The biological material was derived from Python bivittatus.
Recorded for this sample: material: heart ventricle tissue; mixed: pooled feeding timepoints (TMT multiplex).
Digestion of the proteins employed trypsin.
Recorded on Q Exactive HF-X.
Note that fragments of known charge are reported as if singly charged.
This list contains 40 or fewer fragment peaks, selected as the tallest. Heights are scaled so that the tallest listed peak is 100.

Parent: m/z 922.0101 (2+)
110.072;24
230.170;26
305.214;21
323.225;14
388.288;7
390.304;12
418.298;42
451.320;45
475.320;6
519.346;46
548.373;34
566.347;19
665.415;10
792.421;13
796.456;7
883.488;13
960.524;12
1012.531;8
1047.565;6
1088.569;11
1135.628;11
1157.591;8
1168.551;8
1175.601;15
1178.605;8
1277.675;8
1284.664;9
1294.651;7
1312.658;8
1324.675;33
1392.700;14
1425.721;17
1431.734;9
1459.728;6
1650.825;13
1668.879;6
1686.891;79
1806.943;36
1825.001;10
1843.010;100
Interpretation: [TMTpro]-LTPSQESMVDK[TMTpro]
Conf.: confident
Modified residues: a TMTpro tag on the N-terminus and a TMTpro tag on K11; Calculated monoisotopic mass: 1842.0054 Da; Error: +0.1 ppm; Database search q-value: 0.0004; Organism: Python bivittatus; Neutral mass: 1842.006 Da
Peak labels:
110.072;24 "?"
230.170;26 "?"
305.214;21 "cleaved tag"
323.225;14 "?"
388.288;7 "?"
390.304;12 "a(1)"
418.298;42 "b(1)"
451.320;45 "y(1)"
475.320;6 "?"
519.346;46 "b(2)"
548.373;34 "?"
566.347;19 "y(2)"
665.415;10 "y(3)"
792.421;13 "?"
796.456;7 "y(4)"
883.488;13 "y(5)"
960.524;12 "b(6)"
1012.531;8 "y(6)"
1047.565;6 "b(7)"
1088.569;11 "?"
1135.628;11 "?"
1157.591;8 "?"
1168.551;8 "?"
1175.601;15 "?"
1178.605;8 "b(8)"
1277.675;8 "b(9)"
1284.664;9 "?"
1294.651;7 "?"
1312.658;8 "?"
1324.675;33 "y(9)"
1392.700;14 "b(10)"
1425.721;17 "y(10)"
1431.734;9 "?"
1459.728;6 "?"
1650.825;13 "?"
1668.879;6 "?"
1686.891;79 "?"
1806.943;36 "?"
1825.001;10 "?"
1843.010;100 "precursor"